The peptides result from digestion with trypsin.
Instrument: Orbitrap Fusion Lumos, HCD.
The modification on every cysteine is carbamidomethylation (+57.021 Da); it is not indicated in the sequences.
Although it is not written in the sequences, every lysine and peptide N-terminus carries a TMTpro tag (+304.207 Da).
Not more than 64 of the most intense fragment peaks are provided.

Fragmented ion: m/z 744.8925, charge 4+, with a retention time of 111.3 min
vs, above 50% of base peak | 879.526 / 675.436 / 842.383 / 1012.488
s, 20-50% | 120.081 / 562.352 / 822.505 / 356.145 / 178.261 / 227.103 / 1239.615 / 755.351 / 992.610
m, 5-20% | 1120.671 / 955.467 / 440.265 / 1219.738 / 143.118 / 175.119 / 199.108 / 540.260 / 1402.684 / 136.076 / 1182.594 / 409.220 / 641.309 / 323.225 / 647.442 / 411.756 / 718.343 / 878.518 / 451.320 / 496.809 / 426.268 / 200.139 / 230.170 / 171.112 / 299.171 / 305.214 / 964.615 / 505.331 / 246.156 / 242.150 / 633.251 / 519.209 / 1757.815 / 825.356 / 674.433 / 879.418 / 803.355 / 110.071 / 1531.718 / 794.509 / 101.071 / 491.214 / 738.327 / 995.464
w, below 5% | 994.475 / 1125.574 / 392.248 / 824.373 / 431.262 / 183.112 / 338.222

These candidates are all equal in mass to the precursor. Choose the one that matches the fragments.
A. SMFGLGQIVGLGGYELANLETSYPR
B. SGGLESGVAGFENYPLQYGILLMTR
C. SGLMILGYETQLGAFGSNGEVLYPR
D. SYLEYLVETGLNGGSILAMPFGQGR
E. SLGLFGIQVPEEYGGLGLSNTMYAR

Which one? E, SLGLFGIQVPEEYGGLGLSNTMYAR. Matched ions (b and y): 3 for A, 2 for B, 3 for C, 2 for D and 25 for E.

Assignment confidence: 99%
Annotated peaks: 879.526: b6, 675.436: b4, 842.383: y7, 1012.488: y9, 120.081: imm F, 562.352: b3, 822.505: b5, 356.145: internal PEE, 227.103: internal PE, 1239.615: y12, 755.351: y6, 992.610: b7, 1120.671: b8, 955.467: y8, 1219.738: b9, 143.118: internal LG-CO, 175.119: y1, 199.108: internal PE-CO, 540.260: y4, 1402.684: y13, 136.076: imm Y, 1182.594: y11, 409.220: y3, 641.309: y5, 647.442: a4, 171.112: internal LG, 299.171: internal GIQ, 305.214: cleaved tag, 964.615: a7, 505.331: b2, 246.156: y2, 242.150: internal IQ, 633.251: internal PEEYGG, 519.209: internal PEEY, 1757.815: y16, 825.356: y7-NH3, 879.418: y16 2+, 1531.718: y14, 794.509: a5, 101.071: imm Q, 738.327: y6-NH3, 995.464: y9-NH3, 994.475: y9-H2O, 1125.574: y10, 392.248: b1, 824.373: y7-H2O, 431.262: internal LGLF